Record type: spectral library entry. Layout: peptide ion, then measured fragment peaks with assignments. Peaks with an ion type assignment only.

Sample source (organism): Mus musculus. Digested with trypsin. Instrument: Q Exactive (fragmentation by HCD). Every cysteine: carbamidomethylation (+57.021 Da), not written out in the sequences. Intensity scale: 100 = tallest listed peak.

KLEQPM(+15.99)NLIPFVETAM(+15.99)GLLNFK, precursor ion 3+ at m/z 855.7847
294.180 22 y2
344.197 35 internal PFV
359.138 35 internal PM(+15.99)N
372.190 22 b6++
391.197 21 y3-NH3
408.223 53 y3
472.222 38 internal PM(+15.99)NL
473.239 36 internal PFVE
485.755 37 b8++
499.286 21 b4
521.306 40 y4
574.285 15 internal PFVET
585.304 34 internal PM(+15.99)NLI
691.417 35 y6
741.885 36 y13++
743.375 15 b6
774.453 19 y7-CH4SO
838.450 38 y7
845.486 17 y8-CH4SO
857.416 56 b7
906.502 20 b8-CH4SO
909.484 43 y8
946.534 24 y9-CH4SO
970.499 63 b8
1010.534 31 y9
1019.587 45 b9-CH4SO
1066.558 21 b9-NH3
1083.585 100 b9
1121.571 26 y10-H2O
1139.571 28 y10
1238.651 28 y11
1418.765 52 y13-CH4SO
1482.759 64 y13
Probability correct: 99%